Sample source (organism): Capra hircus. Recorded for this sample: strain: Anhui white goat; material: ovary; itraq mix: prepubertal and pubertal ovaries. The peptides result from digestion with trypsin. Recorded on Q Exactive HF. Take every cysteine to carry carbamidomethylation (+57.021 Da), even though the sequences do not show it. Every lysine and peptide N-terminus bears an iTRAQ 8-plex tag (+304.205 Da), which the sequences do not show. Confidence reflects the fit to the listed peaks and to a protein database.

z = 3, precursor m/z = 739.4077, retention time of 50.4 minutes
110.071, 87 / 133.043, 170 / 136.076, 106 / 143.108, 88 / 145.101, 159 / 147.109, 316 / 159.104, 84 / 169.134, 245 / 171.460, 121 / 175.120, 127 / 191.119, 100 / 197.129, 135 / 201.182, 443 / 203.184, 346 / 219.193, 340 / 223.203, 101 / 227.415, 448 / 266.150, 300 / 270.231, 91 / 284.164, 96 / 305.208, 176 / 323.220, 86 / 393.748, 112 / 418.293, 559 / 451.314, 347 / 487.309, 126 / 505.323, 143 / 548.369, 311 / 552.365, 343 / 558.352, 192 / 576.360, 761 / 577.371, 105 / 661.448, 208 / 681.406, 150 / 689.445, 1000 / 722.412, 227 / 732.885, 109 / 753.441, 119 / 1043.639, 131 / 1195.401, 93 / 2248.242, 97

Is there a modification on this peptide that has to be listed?
The answer is no.

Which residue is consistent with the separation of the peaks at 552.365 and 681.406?
Observed 129.041, residue mass 129.043, matched to glutamate (E).

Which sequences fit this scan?
LSAIPVSAFCNAETK (0.99)

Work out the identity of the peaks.
133.043 is Imm-C(cam); 305.208 is cleaved tag; 418.293 is b1; 451.314 is y1; 487.309 is b2-H2O; 505.323 is b2; 548.369 is a3; 552.365 is y2; 558.352 is b3-H2O; 576.360 is b3; 661.448 is a4; 681.406 is y3; 689.445 is b4; 1043.639 is b8

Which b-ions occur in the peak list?
b1, b2, b3, b4 and b8.

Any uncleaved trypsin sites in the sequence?
None present.

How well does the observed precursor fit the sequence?
Theory gives m/z 739.4117; the error is then -5.4 ppm.

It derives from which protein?
Kynurenine--oxoglutarate transaminase 3 (GTF2B, A0A8C2PJU5), residues 408 to 422 (not unique: other genes encoding it, 1).